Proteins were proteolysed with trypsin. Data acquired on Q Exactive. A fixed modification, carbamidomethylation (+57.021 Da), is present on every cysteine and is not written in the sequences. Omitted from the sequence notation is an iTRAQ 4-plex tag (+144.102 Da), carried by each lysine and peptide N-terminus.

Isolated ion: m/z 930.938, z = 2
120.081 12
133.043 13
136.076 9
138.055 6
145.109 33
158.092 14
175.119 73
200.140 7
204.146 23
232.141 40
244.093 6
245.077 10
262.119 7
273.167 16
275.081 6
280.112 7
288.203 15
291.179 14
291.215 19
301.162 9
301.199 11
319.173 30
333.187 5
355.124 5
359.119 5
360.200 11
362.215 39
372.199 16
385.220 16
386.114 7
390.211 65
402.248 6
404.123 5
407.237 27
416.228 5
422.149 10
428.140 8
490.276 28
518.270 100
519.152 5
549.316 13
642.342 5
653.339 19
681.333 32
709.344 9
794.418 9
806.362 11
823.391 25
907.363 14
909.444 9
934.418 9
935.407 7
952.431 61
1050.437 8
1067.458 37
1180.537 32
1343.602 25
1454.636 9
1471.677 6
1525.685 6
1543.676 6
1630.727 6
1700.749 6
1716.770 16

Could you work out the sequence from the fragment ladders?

With a charge of 2+, the precursor at m/z 930.938 amounts to 1859.861 Da as a neutral molecule.

From the C-terminus, the y series, with water plus one proton (19.018) as its origin:
y1 175.119: +156.101 = R
y2 288.203: +113.084 = L/I
y3 402.248: +114.045 = N
y4 549.316: +147.068 = F
y5 709.344: +160.028 = C(+57.02)
y6 823.391: +114.047 = N
y7 952.431: +129.040 = E
y8 1067.458: +115.027 = D
y9 1180.537: +113.079 = L/I
y10 1343.602: +163.065 = Y
y11 1471.677: +128.075 = Q
Delta mass, final y ion to intact peptide (MH+): 389.19 = a gap that may be M + N, after taking off the terminal +144.10 (this step gives no order)

b series, read from the N-terminus, starting from a proton (1.007):
b1 232.141: +231.134 = S with the terminal +144.10
b2 319.173: +87.032 = S
b3 390.211: +71.038 = A
b4 518.270: +128.059 = Q
b5 681.333: +163.063 = Y
b6 794.418: +113.085 = L/I
b7 909.444: +115.026 = D

This spectrum was matched to SSAQYIDENCFNLR, which has a computed mass of 1859.859 Da. Caveat: nothing in these steps tells L from I.

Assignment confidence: high
Peak assignments:
m/z 175.119: y1+
m/z 288.203: y2+
m/z 402.248: y3+
m/z 549.316: y4+
m/z 709.344: y5+
m/z 823.391: y6+
m/z 952.431: y7+
m/z 1067.458: y8+
m/z 1180.537: y9+
m/z 1343.602: y10+
m/z 1471.677: y11+
m/z 232.141: b1+
m/z 319.173: b2+
m/z 390.211: b3+
m/z 518.270: b4+
m/z 681.333: b5+
m/z 794.418: b6+
m/z 909.444: b7+
m/z 158.092: y1-NH3+
m/z 385.220: y3-NH3+
m/z 806.362: y6-NH3+
m/z 934.418: y7-H2O+
m/z 935.407: y7-NH3+
m/z 1050.437: y8-NH3+
m/z 1454.636: y11-NH3+
m/z 1525.685: y12-NH3+
m/z 301.162: b2-H2O+
m/z 372.199: b3-H2O+
m/z 204.146: a1+
m/z 291.179: a2+
m/z 362.215: a3+
m/z 490.276: a4+
m/z 653.339: a5+
m/z 244.093: internal EN
m/z 245.077: internal DE
m/z 262.119: internal FN
m/z 275.081: internal NC
m/z 359.119: internal DEN
m/z 386.114: internal ENC-H2O
m/z 404.123: internal ENC
m/z 422.149: internal NCF
m/z 519.152: internal DENC
m/z 120.081: F immonium
m/z 133.043: C(cam) immonium
m/z 136.076: Y immonium
m/z 145.109: cleaved tag